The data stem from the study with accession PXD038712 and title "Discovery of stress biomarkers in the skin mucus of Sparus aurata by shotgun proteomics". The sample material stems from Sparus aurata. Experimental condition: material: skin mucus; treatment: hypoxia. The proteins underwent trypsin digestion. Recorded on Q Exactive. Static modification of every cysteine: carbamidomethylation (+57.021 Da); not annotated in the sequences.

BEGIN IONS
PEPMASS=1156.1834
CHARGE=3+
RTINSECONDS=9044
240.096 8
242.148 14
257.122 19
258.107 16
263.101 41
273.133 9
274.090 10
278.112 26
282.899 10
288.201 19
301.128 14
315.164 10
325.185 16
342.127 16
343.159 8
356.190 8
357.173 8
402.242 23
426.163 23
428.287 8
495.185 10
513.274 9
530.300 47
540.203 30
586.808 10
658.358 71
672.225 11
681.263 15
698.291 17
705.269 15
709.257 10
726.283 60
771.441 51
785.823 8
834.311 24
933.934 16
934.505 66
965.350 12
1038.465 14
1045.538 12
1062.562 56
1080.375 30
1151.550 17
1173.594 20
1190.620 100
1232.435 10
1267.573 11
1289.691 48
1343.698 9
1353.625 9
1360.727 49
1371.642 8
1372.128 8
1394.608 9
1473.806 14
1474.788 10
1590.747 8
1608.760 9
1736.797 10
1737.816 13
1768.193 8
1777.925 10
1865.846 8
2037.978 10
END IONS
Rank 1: DFYNWPDESFEEMDSTLAVQQYIQQNIR 90%
Modifications: none
Formula: C154H220N38O52S
Theoretical neutral mass: 3465.5460 Da
Backbone bonds with an ion: 15 of 27
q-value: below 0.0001
Protein: MOB-like protein phocein (MOB4, A0A671YE95)
Protein's organism: Sparus aurata
Neutral mass: 3465.528 Da
Order not fixed by the main ion series: D1-F2, P6-T16, I27-R28
Annotated peaks:
mz,ion
1190.62,y9
658.36,y5
934.51,y7
726.28,b5
1062.56,y8
771.44,y6
1360.73,y11
1289.69,y10
530.30,y4
263.10,b2
540.20,b4
278.11,int. YN
402.24,y3
426.16,b3
1173.59,y9-NH3
288.20,y2
257.12,int. QQ
698.29,a5
342.13,int. PDE
705.27,int. PDESFE
242.15,int. IQ
1473.81,y12
301.13,int. NW
1045.54,y8-NH3
709.26,b5-NH3
513.27,y4-NH3
273.13,int. NW-CO
1343.70,y11-NH3
356.19,int. VQQ